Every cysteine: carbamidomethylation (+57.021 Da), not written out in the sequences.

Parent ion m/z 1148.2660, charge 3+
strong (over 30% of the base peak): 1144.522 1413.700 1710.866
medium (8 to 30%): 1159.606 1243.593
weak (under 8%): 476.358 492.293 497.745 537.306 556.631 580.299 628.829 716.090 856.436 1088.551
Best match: VLINNIEEYAPIVYTPTVGLVCQNYSGLFR
Confidence in the match: high
Mods: only the fixed ones; Calculated monoisotopic mass: 3441.7643 Da; Precursor mass error: +3.5 ppm; Intensity explained: 92%; Bond coverage: 8 of 29; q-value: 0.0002; Protein: NAD-dependent malic enzyme 1, mitochondrial (NAD-ME1, Q9SIU0); Residues: 130-159; Order not shown by the fragments: V1-Y9, P11-T15, P16-V18, G19-L20, C22-Q23, N24-S26, G27-R30
Assignments: y_4+ 492.293 | b_5-NH3+ 537.306 | y_7+ 856.436 | b_9+ 1088.551 | y_9+ 1144.522 | b_10+ 1159.606 | y_10+ 1243.593 | y_12+ 1413.700 | y_15+ 1710.866

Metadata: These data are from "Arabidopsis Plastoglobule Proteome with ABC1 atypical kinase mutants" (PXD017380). The sample was obtained from Arabidopsis thaliana. Experimental condition: strain: Col-0; time: 2.5 weeks growth; medium: soil, 16 hour photoperiod. The digest was prepared with trypsin. Instrument used: Q Exactive.